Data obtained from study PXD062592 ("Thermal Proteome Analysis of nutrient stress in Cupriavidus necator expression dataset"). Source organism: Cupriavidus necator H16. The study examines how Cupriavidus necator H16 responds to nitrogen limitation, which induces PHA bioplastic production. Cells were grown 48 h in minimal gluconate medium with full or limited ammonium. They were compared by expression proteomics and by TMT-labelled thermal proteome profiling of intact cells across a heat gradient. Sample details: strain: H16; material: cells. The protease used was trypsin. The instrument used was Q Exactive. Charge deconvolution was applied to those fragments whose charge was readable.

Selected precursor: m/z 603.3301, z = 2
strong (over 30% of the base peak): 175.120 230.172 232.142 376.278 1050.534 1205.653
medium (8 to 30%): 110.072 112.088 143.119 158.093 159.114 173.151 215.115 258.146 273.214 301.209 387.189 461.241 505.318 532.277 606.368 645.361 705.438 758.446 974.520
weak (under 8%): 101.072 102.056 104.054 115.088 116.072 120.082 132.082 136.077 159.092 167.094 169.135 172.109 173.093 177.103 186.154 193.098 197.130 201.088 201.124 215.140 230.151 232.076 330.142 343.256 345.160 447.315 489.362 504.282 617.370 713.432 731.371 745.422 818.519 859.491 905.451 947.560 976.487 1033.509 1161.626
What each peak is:
| m/z | ion |
|---|---|
| 112.088 | imm. R-NH3 |
| 158.093 | y1-NH3 |
| 175.120 | y1 |
| 215.115 | y2-NH3 |
| 230.172 | cleaved tag |
| 232.142 | y2 |
| 273.214 | a1 |
| 301.209 | b1 |
| 330.142 | y3-NH3 |
| 345.160 | internal C(cam)AL |
| 387.189 | internal LTDG |
| 461.241 | b2 |
| 504.282 | a3 |
| 532.277 | b3 |
| 617.370 | a4 |
| 645.361 | b4 |
| 745.422 | y7 |
| 758.446 | b5 |
| 859.491 | b6 |
| 905.451 | y8 |
| 974.520 | b7 |
| 1205.653 | precursor |
Best hit: (tmt)-AC(cam)ALLTDGR 99%
Chemical formula: C47[13C]4H89N14[15N]O16S; Bonds covered: 8 of 8; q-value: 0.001; From protein: Dihydroxy-acid dehydratase (ilvD, Q0K4J3); Protein positions: 512-520; Species: Cupriavidus necator; Residues whose order the peaks leave open: none